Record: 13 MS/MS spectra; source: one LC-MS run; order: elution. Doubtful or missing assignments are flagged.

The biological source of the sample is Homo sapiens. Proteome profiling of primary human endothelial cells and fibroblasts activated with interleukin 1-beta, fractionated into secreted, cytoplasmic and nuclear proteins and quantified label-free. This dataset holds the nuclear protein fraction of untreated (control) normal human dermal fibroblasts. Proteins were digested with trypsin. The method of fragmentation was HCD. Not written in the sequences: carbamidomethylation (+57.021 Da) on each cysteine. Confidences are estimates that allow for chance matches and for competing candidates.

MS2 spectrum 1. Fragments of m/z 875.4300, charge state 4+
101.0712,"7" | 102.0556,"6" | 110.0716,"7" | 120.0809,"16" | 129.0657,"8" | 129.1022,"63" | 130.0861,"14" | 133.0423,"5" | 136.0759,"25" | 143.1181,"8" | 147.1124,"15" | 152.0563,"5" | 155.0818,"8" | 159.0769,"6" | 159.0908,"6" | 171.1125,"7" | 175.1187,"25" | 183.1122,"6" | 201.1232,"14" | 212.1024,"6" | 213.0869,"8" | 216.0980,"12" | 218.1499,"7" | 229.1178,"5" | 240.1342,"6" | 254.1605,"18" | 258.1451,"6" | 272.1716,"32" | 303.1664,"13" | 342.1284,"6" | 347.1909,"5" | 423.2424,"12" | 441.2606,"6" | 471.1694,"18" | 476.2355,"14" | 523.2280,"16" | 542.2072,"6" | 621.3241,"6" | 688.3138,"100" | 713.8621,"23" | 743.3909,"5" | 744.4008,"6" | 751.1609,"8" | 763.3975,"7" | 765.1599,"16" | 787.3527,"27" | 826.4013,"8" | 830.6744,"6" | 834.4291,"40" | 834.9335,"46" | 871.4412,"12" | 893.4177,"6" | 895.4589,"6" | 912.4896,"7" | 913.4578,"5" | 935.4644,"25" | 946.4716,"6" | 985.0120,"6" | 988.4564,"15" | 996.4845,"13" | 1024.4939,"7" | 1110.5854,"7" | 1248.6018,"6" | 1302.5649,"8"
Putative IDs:
  LRQKQEEESLGQVTDQVEVNAQNSVPDEEAK picked at isotope +1	tentative
  LRQKQEEESLGQVTDQVEVN(+0.98)AQNSVPDEEAK	speculative
  LRQKQEEESLGQVTDQVEVNAQ(+0.98)NSVPDEEAK	speculative
Taxon: Homo sapiens
Fragment matches (top candidate):
- imm(Q), 101.0712
- imm(E), 102.0556
- y1-18, 129.1022
- y1-17, 130.0861
- y1, 147.1124
- y2-17, 201.1232
- y2, 218.1499
- int. SLG-18, 240.1342
- int. SLG, 258.1451
- int. PDE, 342.1284
- y3, 347.1909
- int. PDEE, 471.1694
- y4, 476.2355
- int. PDEEA, 542.2072
- b10^2+, 621.3241
- y6, 688.3138
- b12^2+, 713.8621
- b13^2+, 763.3975
- b15^2+, 871.4412
- b7-17, 895.4589
- b7, 912.4896
- b16^2+, 935.4644
- b17^2+, 985.0120
- y9, 988.4564
- b8-17, 1024.4939

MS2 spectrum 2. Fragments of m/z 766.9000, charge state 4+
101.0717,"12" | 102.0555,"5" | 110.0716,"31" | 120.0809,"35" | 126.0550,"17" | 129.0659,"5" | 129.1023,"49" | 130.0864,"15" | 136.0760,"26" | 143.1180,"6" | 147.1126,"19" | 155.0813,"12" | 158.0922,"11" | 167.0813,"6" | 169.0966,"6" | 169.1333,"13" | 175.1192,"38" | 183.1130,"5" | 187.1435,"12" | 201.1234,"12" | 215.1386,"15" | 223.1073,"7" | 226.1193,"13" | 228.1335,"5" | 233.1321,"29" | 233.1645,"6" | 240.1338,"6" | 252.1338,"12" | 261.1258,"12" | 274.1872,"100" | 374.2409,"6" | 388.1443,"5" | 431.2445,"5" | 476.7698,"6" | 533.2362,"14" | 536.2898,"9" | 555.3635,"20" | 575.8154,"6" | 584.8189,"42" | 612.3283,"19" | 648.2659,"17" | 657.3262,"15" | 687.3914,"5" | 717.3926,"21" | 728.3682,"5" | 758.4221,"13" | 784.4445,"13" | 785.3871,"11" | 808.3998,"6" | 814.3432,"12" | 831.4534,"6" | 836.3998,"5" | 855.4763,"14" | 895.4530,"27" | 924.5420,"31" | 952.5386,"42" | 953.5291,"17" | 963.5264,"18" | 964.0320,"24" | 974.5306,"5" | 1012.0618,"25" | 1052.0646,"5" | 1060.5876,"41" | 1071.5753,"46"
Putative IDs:
  M(+15.99)ISNADPSIPPPPRAPAPAPPGTVTQVDVR	good
Molecular formula: C134H218N38O42S
Calculated monoisotopic mass: 3063.5812 Da
Taxon: Homo sapiens
Fragment matches:
- imm(Q), 101.0717
- int. PG, 155.0813
- y1-17, 158.0922
- int. AP, 169.0966
- y1, 175.1192
- int. IS-18, 183.1130
- int. IS, 201.1234
- int. QV, 228.1335
- a2, 233.1321
- int. APA, 240.1338
- int. PPG, 252.1338
- b2, 261.1258
- y2, 274.1872
- int. SNAD, 388.1443
- b5, 533.2362
- y10^2+, 536.2898
- y11-18^2+, 575.8154
- y11^2+, 584.8189
- b6, 648.2659
- y6, 717.3926
- b8-18, 814.3432
- y19^2+, 963.5264
- y19^2+ M+1, 964.0320
- y9, 974.5306
- y20^2+, 1012.0618
- y21-17^2+, 1052.0646
- y21^2+, 1060.5876
- y10, 1071.5753

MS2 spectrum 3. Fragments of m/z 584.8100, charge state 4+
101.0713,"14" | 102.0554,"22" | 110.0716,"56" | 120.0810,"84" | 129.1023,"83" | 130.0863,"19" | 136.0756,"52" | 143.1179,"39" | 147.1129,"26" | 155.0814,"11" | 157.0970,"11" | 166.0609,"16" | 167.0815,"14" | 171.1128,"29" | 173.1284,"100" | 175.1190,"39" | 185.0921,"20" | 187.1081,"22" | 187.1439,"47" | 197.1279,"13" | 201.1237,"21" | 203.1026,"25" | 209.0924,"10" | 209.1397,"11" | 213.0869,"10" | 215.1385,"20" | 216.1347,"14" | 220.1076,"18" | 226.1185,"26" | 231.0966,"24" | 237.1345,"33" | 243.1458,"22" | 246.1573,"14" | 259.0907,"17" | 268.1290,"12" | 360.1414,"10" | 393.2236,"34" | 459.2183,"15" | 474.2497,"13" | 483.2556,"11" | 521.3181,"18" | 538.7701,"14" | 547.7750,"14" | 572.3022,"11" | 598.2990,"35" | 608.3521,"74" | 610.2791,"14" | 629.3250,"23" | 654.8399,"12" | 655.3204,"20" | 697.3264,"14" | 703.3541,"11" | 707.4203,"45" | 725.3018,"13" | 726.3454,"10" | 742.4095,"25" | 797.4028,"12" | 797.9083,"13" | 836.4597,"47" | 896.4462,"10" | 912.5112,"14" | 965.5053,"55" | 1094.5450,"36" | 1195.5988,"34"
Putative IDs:
  LGINKTDPSTLTEEEVSKFAR picked at isotope +1	good
Molecular formula: C101H167N27O36
Calculated monoisotopic mass: 2334.2067 Da
Taxon: Homo sapiens
Fragment matches:
- imm(E), 102.0554
- imm(F), 120.0810
- a2, 143.1179
- int. PS-28, 157.0970
- int. PS-18, 167.0815
- b2, 171.1128
- y1, 175.1190
- int. PS, 185.0921
- int. VS, 187.1081
- int. TL-28, 187.1439
- int. TL-18, 197.1279
- int. TE-28, 203.1026
- int. DP, 213.0869
- int. TL, 215.1385
- int. SK, 216.1347
- int. TE, 231.0966
- int. NK, 243.1458
- y2, 246.1573
- int. EE, 259.0907
- int. TEE, 360.1414
- y3, 393.2236
- int. NKTD, 459.2183
- y8-18^2+, 474.2497
- y8^2+, 483.2556
- y4, 521.3181
- y9-18^2+, 538.7701
- y9^2+, 547.7750
- y10^2+, 598.2990
- y5, 608.3521
- y11^2+, 654.8399
- y6, 707.4203
- b7, 742.4095
- y14^2+, 797.4028
- y14^2+ M+1, 797.9083
- y7, 836.4597
- y16-18^2+, 896.4462
- y8, 965.5053
- y9, 1094.5450
- y10, 1195.5988

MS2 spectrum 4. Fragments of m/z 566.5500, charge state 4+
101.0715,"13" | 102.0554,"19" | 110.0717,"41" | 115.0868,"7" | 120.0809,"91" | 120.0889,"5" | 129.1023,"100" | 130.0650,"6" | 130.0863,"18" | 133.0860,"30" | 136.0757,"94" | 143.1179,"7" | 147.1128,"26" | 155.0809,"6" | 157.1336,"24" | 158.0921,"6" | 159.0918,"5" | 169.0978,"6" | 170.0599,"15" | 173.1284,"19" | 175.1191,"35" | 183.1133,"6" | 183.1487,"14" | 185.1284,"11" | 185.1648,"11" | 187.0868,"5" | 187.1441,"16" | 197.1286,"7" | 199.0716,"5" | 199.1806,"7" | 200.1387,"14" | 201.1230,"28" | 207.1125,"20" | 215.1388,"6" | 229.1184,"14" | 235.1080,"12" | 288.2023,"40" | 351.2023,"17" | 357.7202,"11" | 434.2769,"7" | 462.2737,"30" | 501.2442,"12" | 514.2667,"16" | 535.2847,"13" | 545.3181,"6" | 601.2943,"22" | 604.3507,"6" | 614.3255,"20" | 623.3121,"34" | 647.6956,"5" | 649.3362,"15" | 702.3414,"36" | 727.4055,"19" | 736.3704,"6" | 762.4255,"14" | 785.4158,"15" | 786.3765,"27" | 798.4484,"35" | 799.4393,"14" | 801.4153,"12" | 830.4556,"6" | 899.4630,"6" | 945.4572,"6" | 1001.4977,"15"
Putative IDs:
  KAYVPPKDLSFSEVTSYGFK	good
Molecular formula: C107H159N23O31
Calculated monoisotopic mass: 2262.1572 Da
Taxon: Homo sapiens
Fragment matches:
- imm(E), 102.0554
- imm(F), 120.0809
- y1-18, 129.1023
- y1-17, 130.0863
- imm(Y), 136.0757
- y1, 147.1128
- b2-17, 183.1133
- b2, 200.1387
- y3, 351.2023
- a4, 434.2769
- b4, 462.2737
- y4, 514.2667
- y5, 601.2943
- y6, 702.3414
- y7, 801.4153

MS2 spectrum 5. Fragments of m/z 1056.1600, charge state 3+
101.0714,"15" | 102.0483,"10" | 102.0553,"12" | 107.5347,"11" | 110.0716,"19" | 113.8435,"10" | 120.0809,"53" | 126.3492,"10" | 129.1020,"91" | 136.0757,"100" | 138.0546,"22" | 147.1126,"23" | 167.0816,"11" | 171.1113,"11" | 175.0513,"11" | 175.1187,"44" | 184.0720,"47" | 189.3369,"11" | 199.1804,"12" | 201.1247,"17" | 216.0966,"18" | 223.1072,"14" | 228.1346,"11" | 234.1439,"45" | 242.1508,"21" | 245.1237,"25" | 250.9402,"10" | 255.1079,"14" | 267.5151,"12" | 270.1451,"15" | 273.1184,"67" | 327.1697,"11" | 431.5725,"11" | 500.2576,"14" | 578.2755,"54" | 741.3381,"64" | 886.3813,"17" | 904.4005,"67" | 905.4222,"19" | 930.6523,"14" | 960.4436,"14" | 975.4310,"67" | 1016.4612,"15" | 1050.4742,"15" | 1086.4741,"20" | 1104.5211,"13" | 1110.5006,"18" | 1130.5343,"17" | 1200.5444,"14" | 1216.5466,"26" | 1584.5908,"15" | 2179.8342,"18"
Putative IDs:
  GSGAVAEGNRTEAGSQDYSLLQAYYSQESK	good
Molecular formula: C133H204N38O52
Calculated monoisotopic mass: 3165.4487 Da
Taxon: Homo sapiens
Fragment matches:
- imm(Q), 101.0714
- imm(E), 102.0553
- y1-18, 129.1020
- imm(Y), 136.0757
- y1, 147.1126
- int. AV, 171.1113
- b3-18, 184.0720
- int. SQ, 216.0966
- int. GAV, 228.1346
- y2, 234.1439
- int. LQ, 242.1508
- a4, 245.1237
- b4-18, 255.1079
- b4, 273.1184
- y5, 578.2755
- y6, 741.3381
- y7, 904.4005
- y8, 975.4310
- precursor-17^3+, 1050.4742
- y9-17, 1086.4741
- b13, 1200.5444

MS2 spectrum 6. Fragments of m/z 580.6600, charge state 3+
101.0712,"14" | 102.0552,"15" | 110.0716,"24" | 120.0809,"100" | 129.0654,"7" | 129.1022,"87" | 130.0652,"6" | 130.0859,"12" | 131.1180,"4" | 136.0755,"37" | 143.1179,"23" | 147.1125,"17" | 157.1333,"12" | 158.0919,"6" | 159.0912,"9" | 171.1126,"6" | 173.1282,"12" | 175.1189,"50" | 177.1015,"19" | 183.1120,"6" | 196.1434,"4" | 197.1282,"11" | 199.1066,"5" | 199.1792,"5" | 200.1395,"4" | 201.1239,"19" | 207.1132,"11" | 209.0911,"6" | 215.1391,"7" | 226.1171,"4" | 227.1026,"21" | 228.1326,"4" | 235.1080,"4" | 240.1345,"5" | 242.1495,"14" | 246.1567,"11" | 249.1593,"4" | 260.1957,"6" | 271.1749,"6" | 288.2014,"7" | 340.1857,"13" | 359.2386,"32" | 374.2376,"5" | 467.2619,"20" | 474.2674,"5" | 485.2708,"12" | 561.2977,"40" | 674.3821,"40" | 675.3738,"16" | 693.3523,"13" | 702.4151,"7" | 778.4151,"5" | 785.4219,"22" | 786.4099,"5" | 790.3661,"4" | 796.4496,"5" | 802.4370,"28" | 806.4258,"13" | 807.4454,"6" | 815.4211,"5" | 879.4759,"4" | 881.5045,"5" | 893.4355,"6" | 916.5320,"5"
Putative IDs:
  EQKVPEILQLSDALR picked at isotope +1	good
Molecular formula: C76H131N21O25
Calculated monoisotopic mass: 1737.9625 Da
Taxon: Homo sapiens
Fragment matches:
- imm(Q), 101.0712
- a1, 102.0552
- y1-17, 158.0919
- y1, 175.1189
- y2-17, 271.1749
- y2, 288.2014
- int. PEI, 340.1857
- y3, 359.2386
- b4-18, 467.2619
- y4, 474.2674
- b4, 485.2708
- y5, 561.2977
- y6, 674.3821
- b6-18, 693.3523
- y7-17, 785.4219
- y14-18^2+, 796.4496
- y7, 802.4370

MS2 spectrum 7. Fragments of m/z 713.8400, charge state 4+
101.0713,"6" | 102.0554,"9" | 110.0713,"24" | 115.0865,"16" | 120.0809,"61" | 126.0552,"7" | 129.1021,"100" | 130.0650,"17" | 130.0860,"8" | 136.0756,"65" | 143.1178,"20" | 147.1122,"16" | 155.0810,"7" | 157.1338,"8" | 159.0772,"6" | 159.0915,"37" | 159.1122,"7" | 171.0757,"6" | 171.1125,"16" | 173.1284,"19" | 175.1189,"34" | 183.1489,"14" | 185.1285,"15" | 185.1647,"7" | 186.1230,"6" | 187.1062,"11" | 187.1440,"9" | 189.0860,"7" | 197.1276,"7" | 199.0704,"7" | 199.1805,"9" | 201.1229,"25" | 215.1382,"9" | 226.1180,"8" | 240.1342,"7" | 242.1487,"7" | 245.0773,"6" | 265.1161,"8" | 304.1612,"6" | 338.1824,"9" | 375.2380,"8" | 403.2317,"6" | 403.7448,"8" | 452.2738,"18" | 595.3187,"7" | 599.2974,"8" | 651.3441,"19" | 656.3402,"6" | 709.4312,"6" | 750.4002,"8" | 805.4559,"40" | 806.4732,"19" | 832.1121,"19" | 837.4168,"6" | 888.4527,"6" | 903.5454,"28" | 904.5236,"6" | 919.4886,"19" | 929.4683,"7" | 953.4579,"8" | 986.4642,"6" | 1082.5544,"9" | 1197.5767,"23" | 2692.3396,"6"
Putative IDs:
  KFVFEWDASEDTSIDYNPLYKER	good
Molecular formula: C131H186N30O42
Calculated monoisotopic mass: 2851.3341 Da
Taxon: Homo sapiens
Fragment matches:
- imm(E), 102.0554
- imm(F), 120.0809
- imm(Y), 136.0756
- imm(W), 159.0915
- y1, 175.1189
- y2, 304.1612
- b3, 375.2380
- y6^2+, 403.2317
- y4, 595.3187
- y9^2+, 599.2974
- b5, 651.3441
- y6, 805.4559
- b6, 837.4168
- y7, 919.4886
- y8, 1082.5544
- y9, 1197.5767

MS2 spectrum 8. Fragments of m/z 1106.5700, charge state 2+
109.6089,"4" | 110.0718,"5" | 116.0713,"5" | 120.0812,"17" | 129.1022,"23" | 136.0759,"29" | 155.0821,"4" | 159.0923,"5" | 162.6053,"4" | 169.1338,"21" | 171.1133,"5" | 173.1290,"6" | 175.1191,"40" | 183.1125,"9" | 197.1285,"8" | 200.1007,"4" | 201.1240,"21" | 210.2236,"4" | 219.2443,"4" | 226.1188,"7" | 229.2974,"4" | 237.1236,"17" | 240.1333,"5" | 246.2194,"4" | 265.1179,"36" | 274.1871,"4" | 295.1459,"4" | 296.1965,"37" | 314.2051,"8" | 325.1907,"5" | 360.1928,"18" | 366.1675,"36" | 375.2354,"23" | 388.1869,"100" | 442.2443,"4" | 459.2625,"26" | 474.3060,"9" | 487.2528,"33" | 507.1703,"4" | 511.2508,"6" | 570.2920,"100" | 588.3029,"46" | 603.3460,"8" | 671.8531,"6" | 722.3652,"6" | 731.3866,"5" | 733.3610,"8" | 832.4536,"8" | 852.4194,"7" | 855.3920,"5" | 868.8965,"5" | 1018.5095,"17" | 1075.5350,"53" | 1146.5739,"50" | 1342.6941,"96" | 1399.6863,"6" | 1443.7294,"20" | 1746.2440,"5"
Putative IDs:
  QYLVTYTPVAGGETQEVTVR picked at isotope +1	good
Molecular formula: C98H155N25O33
Calculated monoisotopic mass: 2210.1219 Da
Taxon: Homo sapiens
Fragment matches:
- imm(Y), 136.0759
- int. PV-28, 169.1338
- int. VA, 171.1133
- int. VT-28, 173.1290
- y1, 175.1191
- int. VT-18, 183.1125
- int. PV, 197.1285
- int. VT, 201.1240
- int. TY-28, 237.1236
- int. TY, 265.1179
- y2, 274.1871
- int. LVT-18, 296.1965
- int. LVT, 314.2051
- int. TYT, 366.1675
- y3, 375.2354
- b3-17, 388.1869
- y4, 474.3060
- b4-17, 487.2528
- int. PVAGGE, 511.2508
- b5-17, 588.3029
- y5, 603.3460
- y13^2+, 671.8531
- y7, 832.4536
- b7-17, 852.4194
- y9, 1018.5095
- y10, 1075.5350
- y11, 1146.5739
- y13, 1342.6941
- y14, 1443.7294

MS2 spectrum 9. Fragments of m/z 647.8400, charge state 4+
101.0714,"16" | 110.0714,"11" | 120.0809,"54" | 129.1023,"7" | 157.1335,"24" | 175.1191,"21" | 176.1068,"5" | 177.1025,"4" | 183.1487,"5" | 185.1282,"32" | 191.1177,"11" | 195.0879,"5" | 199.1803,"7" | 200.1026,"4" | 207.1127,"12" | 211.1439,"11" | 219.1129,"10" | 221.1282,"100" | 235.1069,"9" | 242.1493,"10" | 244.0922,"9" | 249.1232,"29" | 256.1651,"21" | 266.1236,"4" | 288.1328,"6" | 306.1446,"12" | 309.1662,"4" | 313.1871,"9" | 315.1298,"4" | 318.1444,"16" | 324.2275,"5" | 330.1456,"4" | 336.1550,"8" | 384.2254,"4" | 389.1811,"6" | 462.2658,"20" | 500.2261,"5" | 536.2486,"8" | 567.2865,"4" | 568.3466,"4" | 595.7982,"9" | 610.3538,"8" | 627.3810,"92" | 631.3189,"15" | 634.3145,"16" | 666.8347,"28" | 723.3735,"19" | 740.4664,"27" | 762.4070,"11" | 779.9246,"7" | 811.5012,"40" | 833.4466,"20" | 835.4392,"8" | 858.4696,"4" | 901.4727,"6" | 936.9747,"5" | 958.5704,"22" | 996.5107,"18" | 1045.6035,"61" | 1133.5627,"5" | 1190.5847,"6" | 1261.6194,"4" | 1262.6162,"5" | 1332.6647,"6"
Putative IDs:
  IAALQAFADQLIAAGHYAKGDISSR picked at isotope +1	tentative
  IAALQ(+0.98)AFADQLIAAGHYAKGDISSR	speculative
  IAALQAFADQ(+0.98)LIAAGHYAKGDISSR	speculative
Taxon: Homo sapiens
Fragment matches (top candidate):
- imm(Q), 101.0714
- imm(H), 110.0714
- imm(F), 120.0809
- a2, 157.1335
- y1, 175.1191
- b2, 185.1282
- int. AAG, 200.1026
- b3, 256.1651
- int. AGH, 266.1236
- int. ALQ, 313.1871
- int. ADQ, 315.1298
- int. AALQ, 384.2254
- y4, 462.2658
- y10^2+, 567.2865
- b6, 568.3466
- y11^2+, 595.7982
- y12^2+, 631.3189
- y6, 634.3145
- y13^2+, 666.8347
- y14^2+, 723.3735
- y7, 762.4070
- y15^2+, 779.9246
- y8, 833.4466
- y16-17^2+, 835.4392
- b9, 901.4727
- y18^2+, 936.9747
- y9, 996.5107
- y10, 1133.5627
- y11, 1190.5847
- y12, 1261.6194
- y12 M+1, 1262.6162
- y13, 1332.6647

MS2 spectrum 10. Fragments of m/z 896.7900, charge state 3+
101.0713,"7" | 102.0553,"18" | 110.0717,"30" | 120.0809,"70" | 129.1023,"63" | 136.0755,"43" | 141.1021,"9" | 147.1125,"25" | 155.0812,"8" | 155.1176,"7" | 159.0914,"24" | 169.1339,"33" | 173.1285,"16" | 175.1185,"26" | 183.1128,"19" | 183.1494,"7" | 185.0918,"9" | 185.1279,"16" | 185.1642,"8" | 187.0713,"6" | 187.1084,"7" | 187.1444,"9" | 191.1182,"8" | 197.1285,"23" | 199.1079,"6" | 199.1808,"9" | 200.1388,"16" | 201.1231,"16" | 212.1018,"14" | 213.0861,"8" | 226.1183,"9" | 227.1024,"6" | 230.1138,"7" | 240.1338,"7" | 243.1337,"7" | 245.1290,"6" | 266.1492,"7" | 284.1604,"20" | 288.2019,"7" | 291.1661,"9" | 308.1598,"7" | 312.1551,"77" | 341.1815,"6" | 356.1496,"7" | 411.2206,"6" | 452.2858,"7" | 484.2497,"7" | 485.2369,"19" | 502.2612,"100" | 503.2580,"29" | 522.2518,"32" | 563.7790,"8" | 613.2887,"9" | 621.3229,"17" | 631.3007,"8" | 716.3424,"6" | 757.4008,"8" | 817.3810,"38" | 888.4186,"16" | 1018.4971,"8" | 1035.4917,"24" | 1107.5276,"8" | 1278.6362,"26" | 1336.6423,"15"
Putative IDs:
  Q(+0.98)VPVDVVEMKETIIAFAWEPNGSK	good
Molecular formula: C122H190N28O38S
Calculated monoisotopic mass: 2687.3517 Da
Taxon: Homo sapiens
Fragment matches:
- a1, 102.0553
- imm(F), 120.0809
- y1-18, 129.1023
- y1, 147.1125
- imm(W), 159.0914
- a2, 201.1231
- y3, 291.1661
- b3-18, 308.1598
- int. PVD, 312.1551
- int. VPVD, 411.2206
- y5-18, 484.2497
- y5-17, 485.2369
- y5, 502.2612
- b5-18, 522.2518
- y6-18, 613.2887
- b6-18, 621.3229
- y6, 631.3007
- y7, 817.3810
- y8, 888.4186
- y9, 1035.4917

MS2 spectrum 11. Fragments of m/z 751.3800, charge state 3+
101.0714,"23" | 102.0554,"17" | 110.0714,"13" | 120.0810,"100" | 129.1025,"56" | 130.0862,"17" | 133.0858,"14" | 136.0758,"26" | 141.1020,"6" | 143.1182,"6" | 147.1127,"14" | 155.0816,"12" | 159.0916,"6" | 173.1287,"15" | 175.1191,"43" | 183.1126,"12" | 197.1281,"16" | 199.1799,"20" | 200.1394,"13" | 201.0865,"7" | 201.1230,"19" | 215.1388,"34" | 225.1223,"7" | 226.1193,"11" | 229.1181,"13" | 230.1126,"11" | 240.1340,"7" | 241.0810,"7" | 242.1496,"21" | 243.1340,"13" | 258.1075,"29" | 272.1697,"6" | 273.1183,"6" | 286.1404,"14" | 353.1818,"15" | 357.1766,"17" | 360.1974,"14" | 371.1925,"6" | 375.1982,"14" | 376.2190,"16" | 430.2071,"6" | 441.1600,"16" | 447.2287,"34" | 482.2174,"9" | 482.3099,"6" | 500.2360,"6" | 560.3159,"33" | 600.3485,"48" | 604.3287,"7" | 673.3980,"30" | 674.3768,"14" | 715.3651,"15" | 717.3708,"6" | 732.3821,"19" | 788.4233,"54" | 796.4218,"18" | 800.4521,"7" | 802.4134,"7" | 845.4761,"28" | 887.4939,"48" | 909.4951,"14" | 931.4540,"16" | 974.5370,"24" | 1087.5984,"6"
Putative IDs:
  EIQEVQ(+0.98)AFTGNFVDLISGQR	tentative
  EIQEVQAFTGN(+0.98)FVDLISGQR	tentative
  EIQEVQAFTGNFVDLISGQR picked at isotope +1	speculative
Taxon: Homo sapiens
Fragment matches (top candidate):
- imm(Q), 101.0714
- a1, 102.0554
- imm(F), 120.0810
- y1, 175.1191
- a2, 215.1388
- b2-18, 225.1223
- b2, 243.1340
- int. TGN, 273.1183
- b3-18, 353.1818
- int. QEV, 357.1766
- y3, 360.1974
- b3, 371.1925
- y4-17, 430.2071
- y4, 447.2287
- b4, 500.2360
- y5, 560.3159
- y6, 673.3980
- y7, 788.4233
- y8, 887.4939

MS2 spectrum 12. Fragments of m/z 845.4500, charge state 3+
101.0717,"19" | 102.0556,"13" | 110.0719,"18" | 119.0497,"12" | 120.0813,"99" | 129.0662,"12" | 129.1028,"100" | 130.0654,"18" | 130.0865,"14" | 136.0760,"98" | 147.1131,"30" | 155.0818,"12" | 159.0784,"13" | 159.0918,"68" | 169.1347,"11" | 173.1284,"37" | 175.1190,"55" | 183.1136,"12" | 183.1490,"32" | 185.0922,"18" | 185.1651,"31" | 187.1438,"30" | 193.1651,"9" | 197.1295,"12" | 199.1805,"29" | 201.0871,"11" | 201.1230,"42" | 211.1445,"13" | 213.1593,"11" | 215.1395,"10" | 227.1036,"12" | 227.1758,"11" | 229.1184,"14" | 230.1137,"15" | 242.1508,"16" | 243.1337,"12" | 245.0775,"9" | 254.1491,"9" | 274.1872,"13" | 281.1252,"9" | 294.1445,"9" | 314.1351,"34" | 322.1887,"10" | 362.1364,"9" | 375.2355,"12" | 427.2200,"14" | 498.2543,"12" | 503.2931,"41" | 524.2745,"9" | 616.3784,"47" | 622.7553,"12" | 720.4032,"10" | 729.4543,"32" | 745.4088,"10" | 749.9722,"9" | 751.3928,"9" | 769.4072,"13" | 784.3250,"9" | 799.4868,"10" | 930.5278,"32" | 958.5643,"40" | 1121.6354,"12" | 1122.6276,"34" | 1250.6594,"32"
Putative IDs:
  SPEIAASLWQSLEYTQILQTVR picked at isotope +1	good
Molecular formula: C114H181N29O36
Calculated monoisotopic mass: 2532.3224 Da
Taxon: Homo sapiens
Fragment matches:
- imm(Q), 101.0717
- imm(E), 102.0556
- imm(Y), 136.0760
- imm(W), 159.0918
- y1, 175.1190
- b2, 185.0922
- int. AAS, 230.1137
- y2, 274.1872
- b3, 314.1351
- y3, 375.2355
- b4, 427.2200
- b5, 498.2543
- y4, 503.2931
- y5, 616.3784
- y6, 729.4543
- b8-18, 751.3928
- b8, 769.4072
- y8, 958.5643
- y9, 1121.6354
- y10, 1250.6594

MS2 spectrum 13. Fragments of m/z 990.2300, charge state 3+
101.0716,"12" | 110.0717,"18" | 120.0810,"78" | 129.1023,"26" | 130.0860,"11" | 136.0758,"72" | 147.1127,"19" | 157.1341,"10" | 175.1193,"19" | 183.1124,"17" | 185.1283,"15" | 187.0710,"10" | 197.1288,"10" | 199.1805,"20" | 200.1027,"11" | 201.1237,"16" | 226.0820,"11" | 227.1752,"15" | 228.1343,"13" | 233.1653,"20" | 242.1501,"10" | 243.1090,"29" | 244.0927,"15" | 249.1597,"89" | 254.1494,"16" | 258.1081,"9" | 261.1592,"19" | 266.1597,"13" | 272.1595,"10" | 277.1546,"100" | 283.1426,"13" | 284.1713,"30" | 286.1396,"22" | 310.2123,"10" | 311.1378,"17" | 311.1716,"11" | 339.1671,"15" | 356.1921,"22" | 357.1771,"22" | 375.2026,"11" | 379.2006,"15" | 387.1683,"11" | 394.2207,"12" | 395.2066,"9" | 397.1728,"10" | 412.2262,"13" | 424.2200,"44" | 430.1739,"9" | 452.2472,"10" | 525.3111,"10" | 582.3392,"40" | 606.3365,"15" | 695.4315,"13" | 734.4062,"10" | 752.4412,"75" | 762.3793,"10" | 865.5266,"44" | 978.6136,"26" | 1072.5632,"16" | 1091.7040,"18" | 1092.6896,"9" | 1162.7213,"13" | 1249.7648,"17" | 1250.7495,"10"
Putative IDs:
  IYFLNQLGDLALSAAQSALLLGIGLQHK picked at isotope +1	good
Molecular formula: C137H223N35O38
Calculated monoisotopic mass: 2966.6593 Da
Taxon: Homo sapiens
Fragment matches:
- imm(Q), 101.0716
- imm(H), 110.0717
- imm(F), 120.0810
- y1-18, 129.1023
- y1-17, 130.0860
- imm(Y), 136.0758
- y1, 147.1127
- int. LA-28, 157.1341
- int. LS-18, 183.1124
- int. LA, 185.1283
- int. LL-28, 199.1805
- int. AQ, 200.1027
- int. LS, 201.1237
- int. LL, 227.1752
- int. LN, 228.1343
- int. FL-28, 233.1653
- int. QL, 242.1501
- int. NQ, 243.1090
- a2, 249.1597
- int. ALS-18, 254.1494
- int. FL, 261.1592
- y2-18, 266.1597
- int. ALS, 272.1595
- b2, 277.1546
- int. YF-28, 283.1426
- y2, 284.1713
- int. LGD, 286.1396
- int. YF, 311.1378
- int. LNQ, 356.1921
- int. GDLA, 357.1771
- int. FLN, 375.2026
- y3-18, 394.2207
- y3-17, 395.2066
- y3, 412.2262
- b3, 424.2200
- y4, 525.3111
- y5, 582.3392
- y6, 695.4315
- y7, 752.4412
- b6-17, 762.3793
- y8, 865.5266
- y9, 978.6136
- y10, 1091.7040
- y11, 1162.7213
- y12, 1249.7648